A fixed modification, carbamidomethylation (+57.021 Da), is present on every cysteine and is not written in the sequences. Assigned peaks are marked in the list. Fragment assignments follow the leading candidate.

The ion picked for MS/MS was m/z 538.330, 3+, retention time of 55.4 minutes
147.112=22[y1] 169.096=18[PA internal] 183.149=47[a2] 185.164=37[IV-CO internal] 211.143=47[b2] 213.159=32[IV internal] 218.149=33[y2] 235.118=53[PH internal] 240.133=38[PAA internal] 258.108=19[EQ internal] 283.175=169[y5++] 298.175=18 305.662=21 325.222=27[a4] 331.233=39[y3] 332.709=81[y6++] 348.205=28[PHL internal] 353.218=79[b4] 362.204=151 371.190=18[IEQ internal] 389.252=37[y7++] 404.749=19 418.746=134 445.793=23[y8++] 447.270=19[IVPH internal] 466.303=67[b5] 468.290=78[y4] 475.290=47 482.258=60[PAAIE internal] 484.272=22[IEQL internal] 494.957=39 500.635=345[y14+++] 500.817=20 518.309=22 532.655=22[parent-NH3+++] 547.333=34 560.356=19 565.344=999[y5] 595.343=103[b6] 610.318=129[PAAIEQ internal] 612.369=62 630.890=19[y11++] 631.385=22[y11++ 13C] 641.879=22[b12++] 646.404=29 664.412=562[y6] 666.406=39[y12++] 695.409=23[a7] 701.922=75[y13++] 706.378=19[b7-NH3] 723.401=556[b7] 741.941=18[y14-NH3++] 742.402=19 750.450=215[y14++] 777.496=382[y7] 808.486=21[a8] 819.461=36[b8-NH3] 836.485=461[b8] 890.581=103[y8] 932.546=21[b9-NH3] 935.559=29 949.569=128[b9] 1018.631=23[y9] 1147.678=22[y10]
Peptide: LPAAIEQLIVPHLAK, probability 99%
Modified residues: none
Chemical formula: C76H129N19O19
Calculated monoisotopic mass: 1611.9712 Da
Explained intensity: 89%
Precursor neutral mass: 1611.968 Da
Order taken from the database: none

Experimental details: Recorded for this sample: run type: standard. How were the ions fragmented? By HCD. The sample consists of synthetic peptides.